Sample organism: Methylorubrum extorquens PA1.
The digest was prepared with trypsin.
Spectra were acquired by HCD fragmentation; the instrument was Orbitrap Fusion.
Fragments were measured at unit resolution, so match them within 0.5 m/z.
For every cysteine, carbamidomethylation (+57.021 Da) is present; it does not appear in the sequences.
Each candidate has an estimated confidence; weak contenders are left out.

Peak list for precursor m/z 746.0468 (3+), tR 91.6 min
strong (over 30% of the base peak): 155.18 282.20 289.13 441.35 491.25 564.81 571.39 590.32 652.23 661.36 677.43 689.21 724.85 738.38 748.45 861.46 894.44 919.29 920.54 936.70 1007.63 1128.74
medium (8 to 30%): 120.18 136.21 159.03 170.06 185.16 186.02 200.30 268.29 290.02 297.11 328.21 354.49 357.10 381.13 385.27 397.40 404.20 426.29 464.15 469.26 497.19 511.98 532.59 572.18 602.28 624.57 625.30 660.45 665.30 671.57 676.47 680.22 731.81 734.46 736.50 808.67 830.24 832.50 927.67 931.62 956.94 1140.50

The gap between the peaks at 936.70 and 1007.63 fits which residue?
The separation is 70.93, consistent with alanine (A) at residue mass 71.04.

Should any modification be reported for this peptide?
Modifications to report: none.

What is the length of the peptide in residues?
Its length is 21 residues.

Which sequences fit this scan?
* EGQPFTLYATPGILASVSDNR (secure)

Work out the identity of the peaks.
- F immonium, 120.18
- Y immonium, 136.21
- y2, 289.13
- b3-H2O, 297.11
- y3, 404.20
- y4, 491.25
- y11²⁺, 564.81
- y5, 590.32
- b6, 660.45
- y6, 677.43
- y7, 748.45
- y8, 861.46
- b8, 936.70
- b9, 1007.63
- y11, 1128.74

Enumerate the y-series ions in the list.
y2, y3, y4, y5, y6, y7, y8 and y11.